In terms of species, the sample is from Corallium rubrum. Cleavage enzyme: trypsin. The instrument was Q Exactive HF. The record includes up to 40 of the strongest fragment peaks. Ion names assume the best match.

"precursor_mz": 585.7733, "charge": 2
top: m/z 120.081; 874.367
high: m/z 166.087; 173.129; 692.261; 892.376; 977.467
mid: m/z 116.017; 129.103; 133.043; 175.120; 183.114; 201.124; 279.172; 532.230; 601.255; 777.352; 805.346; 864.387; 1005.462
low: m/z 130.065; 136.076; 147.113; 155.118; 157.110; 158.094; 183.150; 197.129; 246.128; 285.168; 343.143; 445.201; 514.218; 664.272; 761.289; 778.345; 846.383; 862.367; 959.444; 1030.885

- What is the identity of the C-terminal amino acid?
  The residue is phenylalanine (F).

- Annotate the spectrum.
  166.087 -> y1+ +F, 279.172 -> y2+ +I, 285.168 -> b2+ +RQ, 445.201 -> b3+ +C[+57.0215], 532.230 -> b4+ +S, 692.261 -> b5+ +C[+57.0215], 805.346 -> b6+ +I, 892.376 -> b7+ +S, 1005.462 -> b8+ +I, 514.218 -> b4-H2O+, 874.367 -> b7-H2O+, 777.352 -> a6+, 864.387 -> a7+, 977.467 -> a8+, 173.129 -> int. IS-CO, 183.114 -> int. IS-H2O, 201.124 -> int. IS, 120.081 -> immonium F, 133.043 -> immonium C(cam)

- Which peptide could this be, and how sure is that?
  RQC[+57.0215]SC[+57.0215]ISIF
Estimated confidence: 0.99
Close rivals: n/a